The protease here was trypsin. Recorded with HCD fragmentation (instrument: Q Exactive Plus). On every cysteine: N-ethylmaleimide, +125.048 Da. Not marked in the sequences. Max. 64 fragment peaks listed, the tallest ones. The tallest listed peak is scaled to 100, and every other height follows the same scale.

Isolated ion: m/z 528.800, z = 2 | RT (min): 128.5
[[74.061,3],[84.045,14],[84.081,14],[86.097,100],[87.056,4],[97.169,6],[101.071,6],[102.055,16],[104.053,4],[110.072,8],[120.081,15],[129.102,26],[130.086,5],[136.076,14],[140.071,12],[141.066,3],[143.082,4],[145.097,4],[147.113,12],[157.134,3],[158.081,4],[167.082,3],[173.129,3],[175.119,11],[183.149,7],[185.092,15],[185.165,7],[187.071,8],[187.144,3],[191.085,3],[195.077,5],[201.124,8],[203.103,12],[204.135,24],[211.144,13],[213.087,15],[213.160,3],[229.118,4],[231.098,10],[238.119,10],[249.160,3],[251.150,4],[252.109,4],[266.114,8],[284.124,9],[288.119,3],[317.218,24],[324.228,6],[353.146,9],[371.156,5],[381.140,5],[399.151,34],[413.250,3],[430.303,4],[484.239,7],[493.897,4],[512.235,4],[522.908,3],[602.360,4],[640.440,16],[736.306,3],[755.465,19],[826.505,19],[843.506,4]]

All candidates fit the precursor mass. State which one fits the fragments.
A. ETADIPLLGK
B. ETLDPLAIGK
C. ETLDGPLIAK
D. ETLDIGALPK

Option A. Compare the matched b and y ions: 8 for A, 5 for B, 3 for C and 3 for D.

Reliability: 99%
Fragment matches: 74.061 imm. T; 84.045 imm. E-H2O; 84.081 imm. K-NH3; 86.097 imm. L/I; 102.055 a1; 129.102 y1-H2O; 130.086 y1-NH3; 147.113 y1; 183.149 int(IP-CO); 187.071 int(AD); 201.124 int(DI-CO); 203.103 a2; 204.135 y2; 211.144 int(IP); 213.087 b2-H2O; 229.118 int(DI); 231.098 b2; 284.124 b3-H2O; 288.119 int(TAD); 317.218 y3; 324.228 int(IPL); 399.151 b4-H2O; 430.303 y4; 512.235 b5-H2O; 640.440 y6; 755.465 y7; 826.505 y8